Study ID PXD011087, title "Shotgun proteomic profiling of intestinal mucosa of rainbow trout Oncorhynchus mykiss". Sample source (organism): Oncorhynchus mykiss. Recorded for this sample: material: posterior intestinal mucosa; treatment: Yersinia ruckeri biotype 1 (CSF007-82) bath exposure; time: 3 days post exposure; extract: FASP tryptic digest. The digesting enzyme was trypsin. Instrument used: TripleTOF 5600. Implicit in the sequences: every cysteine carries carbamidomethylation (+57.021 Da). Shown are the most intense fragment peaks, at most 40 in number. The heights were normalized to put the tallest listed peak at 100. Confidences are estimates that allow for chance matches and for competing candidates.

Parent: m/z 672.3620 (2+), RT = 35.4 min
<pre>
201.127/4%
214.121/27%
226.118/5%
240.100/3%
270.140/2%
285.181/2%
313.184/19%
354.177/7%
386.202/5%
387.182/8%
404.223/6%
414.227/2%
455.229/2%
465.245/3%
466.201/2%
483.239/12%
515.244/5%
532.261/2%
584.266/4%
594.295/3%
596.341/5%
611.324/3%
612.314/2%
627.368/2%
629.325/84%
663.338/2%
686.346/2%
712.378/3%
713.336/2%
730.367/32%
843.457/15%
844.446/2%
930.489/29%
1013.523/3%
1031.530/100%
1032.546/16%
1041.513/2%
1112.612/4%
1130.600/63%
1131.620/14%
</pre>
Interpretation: NVVTSITPQQEK
Certainty: 99%
Mods: none | Calculated mass: 1342.7092 Da | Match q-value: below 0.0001
Interpreted peaks: y5+ (629.325), y6+ +T (730.367), y7+ +I (843.457), y8+ +S (930.489), y9+ +T (1031.530), y10+ +V (1130.600), b2+ +NV (214.121), b3+ +V (313.184), b4+ +T (414.227), y3-H2O+ (386.202), y3-NH3+ (387.182), y4-NH3+ (515.244), y5-H2O+ (611.324), y6-NH3+ (713.336), y9-H2O+ (1013.523), y10-H2O+ (1112.612), b6-H2O+ (596.341), internal PQ (226.118), internal PQQ (354.177)